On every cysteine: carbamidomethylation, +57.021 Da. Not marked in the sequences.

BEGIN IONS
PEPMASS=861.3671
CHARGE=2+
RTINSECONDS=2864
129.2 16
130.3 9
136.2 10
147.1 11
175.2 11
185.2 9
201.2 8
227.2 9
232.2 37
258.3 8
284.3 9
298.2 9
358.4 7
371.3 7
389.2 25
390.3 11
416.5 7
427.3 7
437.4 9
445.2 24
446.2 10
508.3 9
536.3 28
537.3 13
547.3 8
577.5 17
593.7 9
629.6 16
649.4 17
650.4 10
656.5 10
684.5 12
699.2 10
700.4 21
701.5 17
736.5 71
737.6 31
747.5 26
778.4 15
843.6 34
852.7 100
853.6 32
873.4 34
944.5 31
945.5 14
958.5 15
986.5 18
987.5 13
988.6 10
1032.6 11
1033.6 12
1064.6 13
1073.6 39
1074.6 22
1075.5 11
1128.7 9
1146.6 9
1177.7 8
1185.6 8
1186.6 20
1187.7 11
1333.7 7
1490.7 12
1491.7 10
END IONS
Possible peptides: {"(+42.01)-ADCFIEAHPEYDGR": "probable"}
PTMs: acetylation on the N-terminus
Formula: C74H104N20O26S
Monoisotopic mass: 1720.7151 Da
Precursor mass error: +2.6 ppm
Intensity explained: 60%
Bonds covered: 9 of 13
Observed mass: 1720.720 Da
Ion assignments: {"175.2": "y1", "232.2": "y2", "736.5": "y6", "873.4": "y7", "437.4": "y7++", "944.5": "y8", "1073.6": "y9", "1186.6": "y10", "1333.7": "y11", "747.5": "y12++", "389.2": "b3", "536.3": "b4", "649.4": "b5", "778.4": "b6", "986.5": "b8", "1490.7": "b12", "371.3": "b3-H2O", "201.2": "a2", "508.3": "a4", "958.5": "a8", "852.7": "precursor-H2O++", "136.2": "Y immonium", "537.3": "b4 13C", "737.6": "y6 13C", "945.5": "y8 13C", "987.5": "b8 13C", "1074.6": "y9 13C", "1187.7": "y10 13C", "1491.7": "b12 13C"}

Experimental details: In terms of species, the sample is from Arabidopsis thaliana. Sample details: material: seedlings; time: 10 days old. The protease used was trypsin. Tandem mass spectra were obtained on Orbitrap Fusion. Expect fragment mass errors of up to 0.5 m/z.